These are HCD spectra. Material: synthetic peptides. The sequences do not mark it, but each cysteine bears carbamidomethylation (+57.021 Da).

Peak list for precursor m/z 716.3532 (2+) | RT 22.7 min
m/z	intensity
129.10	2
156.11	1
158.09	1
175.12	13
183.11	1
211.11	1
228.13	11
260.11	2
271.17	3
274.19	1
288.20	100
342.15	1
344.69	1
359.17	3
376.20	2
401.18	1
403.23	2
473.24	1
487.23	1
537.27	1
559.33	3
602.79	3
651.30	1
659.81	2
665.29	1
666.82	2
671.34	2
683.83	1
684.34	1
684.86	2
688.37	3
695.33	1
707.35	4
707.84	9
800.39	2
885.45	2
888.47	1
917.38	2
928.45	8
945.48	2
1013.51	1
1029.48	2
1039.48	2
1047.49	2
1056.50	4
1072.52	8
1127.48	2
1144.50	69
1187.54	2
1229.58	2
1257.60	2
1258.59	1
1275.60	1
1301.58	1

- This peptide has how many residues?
  The peptide has 12 residues.

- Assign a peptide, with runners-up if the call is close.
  {"LNMQGAEERDIR": "confident"}

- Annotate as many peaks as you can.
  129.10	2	?
156.11	1	?
158.09	1	y1-17
175.12	13	y1
183.11	1	?
211.11	1	b2-17
228.13	11	b2
260.11	2	internal MQ
271.17	3	y2-17
274.19	1	?
288.20	100	y2
342.15	1	b3-17
344.69	1	?
359.17	3	b3
376.20	2	?
401.18	1	internal ERD
403.23	2	y3
473.24	1	y8^2+
487.23	1	b4
537.27	1	y9^2+
559.33	3	y4
602.79	3	y10^2+
651.30	1	y11-17^2+
659.81	2	y11^2+
665.29	1	?
666.82	2	?
671.34	2	y5-17
683.83	1	?
684.34	1	?
684.86	2	?
688.37	3	y5
695.33	1	?
707.35	4	p-18^2+
707.84	9	p-17^2+
800.39	2	y6-17
885.45	2	?
888.47	1	?
917.38	2	?
928.45	8	y8-17
945.48	2	y8
1013.51	1	?
1029.48	2	b9
1039.48	2	?
1047.49	2	?
1056.50	4	y9-17
1072.52	8	?
1127.48	2	b10-17
1144.50	69	b10
1187.54	2	y10-17
1229.58	2	?
1257.60	2	?
1258.59	1	?
1275.60	1	?
1301.58	1	y11-17

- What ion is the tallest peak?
  m/z 288.20 is y2: the last 2 residues (IR), charge 1+.

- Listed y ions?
  y1, y2, y3, y4, y5, y8, y9, y10 and y11.